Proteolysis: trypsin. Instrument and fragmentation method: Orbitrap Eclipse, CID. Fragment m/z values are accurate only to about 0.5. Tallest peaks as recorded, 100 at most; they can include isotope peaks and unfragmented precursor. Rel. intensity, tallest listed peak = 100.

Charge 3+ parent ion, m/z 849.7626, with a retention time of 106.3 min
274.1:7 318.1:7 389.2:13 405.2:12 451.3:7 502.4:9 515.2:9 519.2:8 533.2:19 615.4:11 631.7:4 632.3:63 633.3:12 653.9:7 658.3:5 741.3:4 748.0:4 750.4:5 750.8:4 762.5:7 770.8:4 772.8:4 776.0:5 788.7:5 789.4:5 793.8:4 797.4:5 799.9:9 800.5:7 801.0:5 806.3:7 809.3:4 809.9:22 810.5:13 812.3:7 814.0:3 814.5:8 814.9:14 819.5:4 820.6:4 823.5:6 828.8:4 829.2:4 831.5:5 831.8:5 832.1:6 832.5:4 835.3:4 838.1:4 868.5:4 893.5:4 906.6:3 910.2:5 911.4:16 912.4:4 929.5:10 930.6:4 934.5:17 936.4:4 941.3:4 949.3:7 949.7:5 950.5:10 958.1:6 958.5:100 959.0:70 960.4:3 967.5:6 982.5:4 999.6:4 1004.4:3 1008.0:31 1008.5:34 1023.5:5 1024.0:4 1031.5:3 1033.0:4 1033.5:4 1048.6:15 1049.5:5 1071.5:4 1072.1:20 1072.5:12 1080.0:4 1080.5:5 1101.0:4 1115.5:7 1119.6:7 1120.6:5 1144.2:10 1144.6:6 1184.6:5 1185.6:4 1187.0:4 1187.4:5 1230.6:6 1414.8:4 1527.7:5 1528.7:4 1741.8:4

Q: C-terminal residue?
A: R, arginine.

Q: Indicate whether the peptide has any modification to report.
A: Yes. Modification list: acetylation on the N-terminus.

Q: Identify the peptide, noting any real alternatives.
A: [+42.0106]-AFGSQVPTVGVDDLANGDFLLDVR
Match confidence: 0.99
Also possible: none

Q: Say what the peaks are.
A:
m/z 274.1: y2
m/z 318.1: b3
m/z 389.2: y3
m/z 405.2: b4
m/z 502.4: y4
m/z 515.2: b5-H2O
m/z 533.2: b5
m/z 615.4: y5
m/z 632.3: b6
m/z 633.3: b6+i
m/z 658.3: b13^2
m/z 750.4: b15^2
m/z 762.5: y6
m/z 809.9: y15^2
m/z 893.5: b18^2
m/z 910.2: y17^2
m/z 911.4: b9-H2O
m/z 929.5: b9
m/z 930.6: b9+i
m/z 934.5: y8
m/z 958.5: y18^2
m/z 1008.0: y19^2
m/z 1023.5: b20^2
m/z 1048.6: y9
m/z 1049.5: y9+i
m/z 1072.1: y20^2
m/z 1115.5: y21^2
m/z 1119.6: y10
m/z 1120.6: y10+i
m/z 1144.2: y22^2

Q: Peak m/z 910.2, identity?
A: m/z 910.2: y17^2, the last 17 residues (TVGVDDLANGDFLLDVR), charge 2+.

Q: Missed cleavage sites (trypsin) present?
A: It has none.

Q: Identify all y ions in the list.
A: y2, y3, y4, y5, y6, y8, y9, y10, y15, y17, y18, y19, y20, y21 and y22.

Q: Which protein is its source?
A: Rhodanese domain-containing protein (KY5_4106, A0A291QCB9), residues 2 to 25.